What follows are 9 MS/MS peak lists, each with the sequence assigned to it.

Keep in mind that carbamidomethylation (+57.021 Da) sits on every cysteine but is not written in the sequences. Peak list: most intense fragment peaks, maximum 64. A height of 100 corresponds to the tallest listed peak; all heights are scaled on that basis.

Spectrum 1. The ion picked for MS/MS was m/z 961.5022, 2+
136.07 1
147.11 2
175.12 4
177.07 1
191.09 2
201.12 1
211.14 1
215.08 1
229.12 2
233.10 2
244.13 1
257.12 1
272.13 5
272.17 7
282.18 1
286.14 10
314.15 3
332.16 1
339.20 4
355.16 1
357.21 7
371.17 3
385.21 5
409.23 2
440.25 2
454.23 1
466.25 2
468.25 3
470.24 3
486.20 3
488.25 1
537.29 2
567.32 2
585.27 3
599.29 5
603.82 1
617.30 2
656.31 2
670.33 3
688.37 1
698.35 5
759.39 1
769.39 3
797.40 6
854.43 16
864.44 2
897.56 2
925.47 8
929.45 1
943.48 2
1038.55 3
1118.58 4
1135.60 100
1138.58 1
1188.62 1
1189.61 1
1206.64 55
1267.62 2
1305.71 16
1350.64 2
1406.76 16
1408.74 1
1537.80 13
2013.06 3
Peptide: LDGVMTVAPLAGPYAGHPR
ID confidence: almost certain, 99%
Fragment assignments:
* 136.07 = Y immonium
* 175.12 = y1
* 201.12 = a2
* 211.14 = internal PL
* 215.08 = internal MT-H2O
* 229.12 = b2
* 233.10 = internal MT
* 272.13 = internal DGV
* 272.17 = y2
* 282.18 = internal APL
* 286.14 = b3
* 314.15 = internal VMT-H2O
* 332.16 = internal VMT
* 339.20 = internal PLAG
* 357.21 = a4
* 385.21 = b4
* 409.23 = y3
* 466.25 = y4
* 537.29 = y5
* 599.29 = b6-H2O
* 603.82 = y12(2+)
* 617.30 = b6
* 698.35 = b7-H2O
* 797.40 = y7
* 854.43 = y8
* 925.47 = y9
* 1038.55 = y10
* 1118.58 = y11-NH3
* 1135.60 = y11
* 1189.61 = y12-NH3
* 1206.64 = y12
* 1305.71 = y13
* 1406.76 = y14
* 1537.80 = y15

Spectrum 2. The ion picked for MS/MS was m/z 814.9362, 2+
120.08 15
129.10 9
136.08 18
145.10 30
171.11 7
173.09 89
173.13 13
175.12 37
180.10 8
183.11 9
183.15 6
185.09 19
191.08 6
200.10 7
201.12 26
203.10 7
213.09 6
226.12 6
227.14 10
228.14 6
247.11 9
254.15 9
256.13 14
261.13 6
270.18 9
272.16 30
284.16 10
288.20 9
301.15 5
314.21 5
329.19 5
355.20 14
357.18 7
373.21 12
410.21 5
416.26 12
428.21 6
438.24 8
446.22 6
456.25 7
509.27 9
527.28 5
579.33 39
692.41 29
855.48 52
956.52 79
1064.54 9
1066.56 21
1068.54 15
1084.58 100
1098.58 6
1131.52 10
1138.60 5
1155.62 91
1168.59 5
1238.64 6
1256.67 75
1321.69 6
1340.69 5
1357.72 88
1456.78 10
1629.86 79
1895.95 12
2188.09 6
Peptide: TAVTTAQTYIYQLR
ID confidence: almost certain, 99%
Fragment assignments:
* 136.08 = Y immonium
* 145.10 = a2
* 171.11 = internal AV
* 173.09 = b2
* 173.13 = internal VT-CO
* 175.12 = y1
* 183.11 = internal VT-H2O
* 185.09 = internal TT-H2O
* 200.10 = internal AQ
* 201.12 = internal VT
* 203.10 = internal TT
* 254.15 = b3-H2O
* 272.16 = b3
* 288.20 = y2
* 301.15 = internal TAQ
* 355.20 = b4-H2O
* 373.21 = b4
* 416.26 = y3
* 456.25 = b5-H2O
* 527.28 = b6-H2O
* 579.33 = y4
* 692.41 = y5
* 855.48 = y6
* 956.52 = y7
* 1066.56 = y8-H2O
* 1084.58 = y8
* 1138.60 = y9-NH3
* 1155.62 = y9
* 1256.67 = y10
* 1340.69 = y11-NH3
* 1357.72 = y11
* 1456.78 = y12

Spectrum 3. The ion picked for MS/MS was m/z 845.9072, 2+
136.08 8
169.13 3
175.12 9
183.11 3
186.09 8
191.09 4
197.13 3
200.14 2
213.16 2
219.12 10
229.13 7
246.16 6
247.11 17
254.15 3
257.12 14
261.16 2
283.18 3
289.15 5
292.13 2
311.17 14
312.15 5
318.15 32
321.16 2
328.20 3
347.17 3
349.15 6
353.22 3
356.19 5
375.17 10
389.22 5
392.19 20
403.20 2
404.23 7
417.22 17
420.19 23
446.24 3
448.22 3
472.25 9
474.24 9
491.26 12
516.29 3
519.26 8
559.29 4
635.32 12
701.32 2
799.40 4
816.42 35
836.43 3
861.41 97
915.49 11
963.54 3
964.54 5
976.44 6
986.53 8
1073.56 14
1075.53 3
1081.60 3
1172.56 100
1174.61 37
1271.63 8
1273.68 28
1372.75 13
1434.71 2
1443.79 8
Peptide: AGGAYVPVDPEYPEAR
ID confidence: almost certain, 99%
Fragment assignments:
* 136.08 = Y immonium
* 169.13 = internal VP-CO
* 175.12 = y1
* 186.09 = b3
* 197.13 = internal VP
* 229.13 = y2-NH3
* 246.16 = y2
* 257.12 = b4
* 292.13 = internal GAY
* 312.15 = internal PVD
* 349.15 = internal GGAY
* 392.19 = a5
* 420.19 = b5
* 472.25 = y4
* 491.26 = a6
* 519.26 = b6
* 635.32 = y5
* 701.32 = internal PVDPEY
* 861.41 = y7
* 976.44 = y8
* 1172.56 = y10
* 1271.63 = y11

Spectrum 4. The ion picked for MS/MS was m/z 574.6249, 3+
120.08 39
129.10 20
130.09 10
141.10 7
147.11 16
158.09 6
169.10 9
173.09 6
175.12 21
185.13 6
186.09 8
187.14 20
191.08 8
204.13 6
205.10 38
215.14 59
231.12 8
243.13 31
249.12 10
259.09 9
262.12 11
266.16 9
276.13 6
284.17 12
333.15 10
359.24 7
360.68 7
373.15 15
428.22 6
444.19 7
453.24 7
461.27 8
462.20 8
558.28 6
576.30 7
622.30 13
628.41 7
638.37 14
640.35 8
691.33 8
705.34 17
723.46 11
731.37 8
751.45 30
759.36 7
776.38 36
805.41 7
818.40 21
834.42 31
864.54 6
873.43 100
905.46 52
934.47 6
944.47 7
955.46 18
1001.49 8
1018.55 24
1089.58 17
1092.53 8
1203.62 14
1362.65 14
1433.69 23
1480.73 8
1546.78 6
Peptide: IEEFNALAGHEQVHK
ID confidence: almost certain, 99%
Fragment assignments:
* 120.08 = F immonium
* 129.10 = y1-H2O
* 130.09 = y1-NH3
* 147.11 = y1
* 215.14 = a2
* 243.13 = b2
* 266.16 = y2-H2O
* 284.17 = y2
* 333.15 = internal FNA
* 453.24 = y8(2+)
* 462.20 = internal EFNA
* 640.35 = y5
* 731.37 = y13-H2O(2+)
* 834.42 = y7
* 905.46 = y8
* 1018.55 = y9
* 1089.58 = y10
* 1203.62 = y11

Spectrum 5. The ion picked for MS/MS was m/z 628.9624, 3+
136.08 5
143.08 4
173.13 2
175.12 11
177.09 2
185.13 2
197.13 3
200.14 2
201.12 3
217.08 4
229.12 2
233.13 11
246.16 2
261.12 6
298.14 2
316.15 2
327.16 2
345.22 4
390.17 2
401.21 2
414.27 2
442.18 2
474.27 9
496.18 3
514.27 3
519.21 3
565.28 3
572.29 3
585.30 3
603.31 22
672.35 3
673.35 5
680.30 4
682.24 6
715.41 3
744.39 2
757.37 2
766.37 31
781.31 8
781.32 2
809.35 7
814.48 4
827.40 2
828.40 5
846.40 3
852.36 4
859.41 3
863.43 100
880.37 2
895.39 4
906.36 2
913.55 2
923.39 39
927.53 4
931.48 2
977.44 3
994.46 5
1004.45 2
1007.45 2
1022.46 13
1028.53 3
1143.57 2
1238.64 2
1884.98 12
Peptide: AAVGEHDENVPYEEVAR
ID confidence: almost certain, 99%
Fragment assignments:
* 136.08 = Y immonium
* 143.08 = b2
* 175.12 = y1
* 197.13 = internal VP
* 233.13 = internal PY-CO
* 246.16 = y2
* 261.12 = internal PY
* 345.22 = y3
* 390.17 = internal PYE
* 474.27 = y4
* 496.18 = internal HDEN
* 519.21 = internal PYEE
* 565.28 = b6
* 585.30 = y5-H2O
* 603.31 = y5
* 680.30 = b7
* 766.37 = y6
* 809.35 = b8
* 846.40 = y7-NH3
* 863.43 = y7
* 895.39 = a9
* 906.36 = b9-NH3
* 923.39 = b9
* 994.46 = a10
* 1004.45 = b10-H2O
* 1022.46 = b10

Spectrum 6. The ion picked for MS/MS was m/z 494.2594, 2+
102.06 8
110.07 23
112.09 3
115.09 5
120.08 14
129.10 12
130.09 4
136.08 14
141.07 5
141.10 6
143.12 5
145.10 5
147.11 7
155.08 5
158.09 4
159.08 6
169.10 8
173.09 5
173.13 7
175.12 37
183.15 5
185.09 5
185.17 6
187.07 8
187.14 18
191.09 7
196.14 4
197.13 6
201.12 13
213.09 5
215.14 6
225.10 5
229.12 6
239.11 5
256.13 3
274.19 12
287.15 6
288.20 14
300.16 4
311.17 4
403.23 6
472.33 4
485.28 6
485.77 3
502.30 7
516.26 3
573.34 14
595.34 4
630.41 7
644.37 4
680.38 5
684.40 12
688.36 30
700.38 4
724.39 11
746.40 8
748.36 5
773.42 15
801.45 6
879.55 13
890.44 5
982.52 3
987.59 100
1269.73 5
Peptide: ADIDAVLDR
ID confidence: almost certain, 99%
Fragment assignments:
* 112.09 = R-NH3 immonium
* 158.09 = y1-NH3
* 159.08 = a2
* 175.12 = y1
* 187.07 = b2
* 300.16 = b3
* 403.23 = y3
* 502.30 = y4
* 573.34 = y5
* 688.36 = y6
* 801.45 = y7

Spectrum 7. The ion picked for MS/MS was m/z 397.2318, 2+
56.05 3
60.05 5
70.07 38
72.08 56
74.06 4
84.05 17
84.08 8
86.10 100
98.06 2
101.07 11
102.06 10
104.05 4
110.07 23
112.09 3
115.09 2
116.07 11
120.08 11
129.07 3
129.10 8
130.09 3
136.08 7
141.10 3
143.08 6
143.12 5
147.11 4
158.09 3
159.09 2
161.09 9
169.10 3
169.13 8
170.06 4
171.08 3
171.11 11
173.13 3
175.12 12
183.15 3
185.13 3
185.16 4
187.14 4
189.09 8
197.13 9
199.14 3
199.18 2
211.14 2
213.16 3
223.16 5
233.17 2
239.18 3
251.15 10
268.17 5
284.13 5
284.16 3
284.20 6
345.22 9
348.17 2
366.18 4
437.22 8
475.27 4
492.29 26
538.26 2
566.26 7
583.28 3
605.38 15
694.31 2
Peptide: STIFGLR
ID confidence: highly likely, 90%
Fragment assignments:
* 60.05 = a1
* 74.06 = T immonium
* 86.10 = L/I immonium
* 112.09 = R-NH3 immonium
* 120.08 = F immonium
* 158.09 = y1-NH3
* 161.09 = a2
* 171.08 = b2-H2O
* 175.12 = y1
* 189.09 = b2
* 284.16 = b3-H2O
* 345.22 = y3
* 475.27 = y4-NH3
* 492.29 = y4
* 605.38 = y5

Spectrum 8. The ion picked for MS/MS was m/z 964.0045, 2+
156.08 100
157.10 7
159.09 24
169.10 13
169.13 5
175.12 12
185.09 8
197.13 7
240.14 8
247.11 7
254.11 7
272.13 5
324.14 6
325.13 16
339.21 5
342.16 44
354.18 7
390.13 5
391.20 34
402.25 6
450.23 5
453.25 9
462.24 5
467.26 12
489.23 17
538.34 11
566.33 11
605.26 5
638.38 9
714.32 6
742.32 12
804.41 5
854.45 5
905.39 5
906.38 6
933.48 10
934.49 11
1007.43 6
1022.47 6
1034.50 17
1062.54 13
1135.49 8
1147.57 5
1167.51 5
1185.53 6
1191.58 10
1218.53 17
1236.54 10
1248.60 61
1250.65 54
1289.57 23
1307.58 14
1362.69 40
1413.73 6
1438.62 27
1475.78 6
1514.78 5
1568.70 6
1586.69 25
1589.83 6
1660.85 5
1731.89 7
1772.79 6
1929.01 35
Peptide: VPAANLIGEEGGGFGIAQAR
ID confidence: highly likely, 90%
Fragment assignments:
* 169.13 = a2
* 175.12 = y1
* 197.13 = b2
* 339.21 = b4
* 453.25 = b5
* 538.34 = a6
* 566.33 = b6
* 1062.54 = y11
* 1147.57 = b13-H2O
* 1191.58 = y12
* 1248.60 = y13

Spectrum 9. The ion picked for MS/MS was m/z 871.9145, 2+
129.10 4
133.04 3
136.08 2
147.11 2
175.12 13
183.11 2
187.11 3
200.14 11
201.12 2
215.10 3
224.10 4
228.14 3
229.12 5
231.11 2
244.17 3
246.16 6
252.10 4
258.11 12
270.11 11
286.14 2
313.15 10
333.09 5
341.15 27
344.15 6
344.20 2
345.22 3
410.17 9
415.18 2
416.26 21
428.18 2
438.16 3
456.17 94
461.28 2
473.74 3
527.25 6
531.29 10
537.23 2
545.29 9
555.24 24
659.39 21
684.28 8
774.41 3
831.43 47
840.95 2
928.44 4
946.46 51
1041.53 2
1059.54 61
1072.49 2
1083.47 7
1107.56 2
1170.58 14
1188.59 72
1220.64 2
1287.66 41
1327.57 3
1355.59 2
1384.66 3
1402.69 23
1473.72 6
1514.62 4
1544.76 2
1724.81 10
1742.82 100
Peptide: [-17.0265]-QSAADVELDGDKDAVAR
ID confidence: almost certain, 99%
Fragment assignments:
* 175.12 = y1
* 187.11 = internal DV-CO
* 201.12 = internal VE-CO
* 215.10 = internal DV
* 229.12 = internal VE
* 246.16 = y2
* 252.10 = b3-H2O
* 258.11 = internal AAD
* 270.11 = b3
* 286.14 = internal ADV
* 313.15 = a4
* 341.15 = b4
* 344.15 = internal DVE
* 345.22 = y3
* 415.18 = internal ADVE
* 416.26 = y4
* 428.18 = a5
* 438.16 = b5-H2O
* 456.17 = b5
* 473.74 = y9(2+)
* 527.25 = a6
* 531.29 = y5
* 537.23 = b6-H2O
* 555.24 = b6
* 659.39 = y6
* 684.28 = b7
* 774.41 = y7
* 831.43 = y8
* 946.46 = y9
* 1041.53 = y10-H2O
* 1059.54 = y10
* 1170.58 = y11-H2O
* 1188.59 = y11
* 1287.66 = y12
* 1327.57 = b13
* 1384.66 = y13-H2O
* 1402.69 = y13
* 1473.72 = y14
* 1544.76 = y15
* 1742.82 = prec

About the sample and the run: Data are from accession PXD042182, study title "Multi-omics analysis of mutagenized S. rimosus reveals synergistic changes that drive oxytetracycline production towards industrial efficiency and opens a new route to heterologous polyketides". The sample is from Streptomyces rimosus subsp. rimosus. enzyme=trypsin. Source instrument: Q Exactive HF. Peaks come from MaxQuant's processed lists, in which most multiply charged fragments are given as 1+.